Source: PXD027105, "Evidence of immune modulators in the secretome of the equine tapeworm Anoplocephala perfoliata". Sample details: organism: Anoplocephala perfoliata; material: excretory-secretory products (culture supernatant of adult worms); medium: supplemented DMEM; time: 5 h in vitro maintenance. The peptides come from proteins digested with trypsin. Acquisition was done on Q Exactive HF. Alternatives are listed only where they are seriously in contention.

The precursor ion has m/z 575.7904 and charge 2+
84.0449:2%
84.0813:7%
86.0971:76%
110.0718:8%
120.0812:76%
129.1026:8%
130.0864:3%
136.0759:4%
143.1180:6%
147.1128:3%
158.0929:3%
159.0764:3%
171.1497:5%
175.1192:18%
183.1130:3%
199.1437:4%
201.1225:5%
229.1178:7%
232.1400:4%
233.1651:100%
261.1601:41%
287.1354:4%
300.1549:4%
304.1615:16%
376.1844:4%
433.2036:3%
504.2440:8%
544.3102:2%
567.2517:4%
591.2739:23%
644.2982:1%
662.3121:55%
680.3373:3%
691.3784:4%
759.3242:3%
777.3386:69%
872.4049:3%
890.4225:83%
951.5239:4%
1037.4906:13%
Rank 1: LFLDASAEER
Reliability: 99%
Other contenders: none found
Formula: C50H79N13O18; Theoretical neutral mass: 1149.5666 Da; Precursor mass error: -0.3 ppm; Share of listed intensity explained: 90%; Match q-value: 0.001; Neutral mass: 1149.566 Da; Order not fixed by the main ion series: none
Annotated peaks:
84.0449  E-H2O immonium
86.0971  L/I immonium
120.0812  F immonium
158.0929  y1-NH3
159.0764  AS internal
175.1192  y1
201.1225  LD-CO internal
229.1178  LD internal
233.1651  a2
261.1601  b2
287.1354  y2-NH3
300.1549  LDA internal
304.1615  y2
376.1844  FLD internal
433.2036  y3
504.2440  y4
591.2739  y5
644.2982  y6-H2O
662.3121  y6
759.3242  y7-H2O
777.3386  y7
872.4049  y8-H2O
890.4225  y8
1037.4906  y9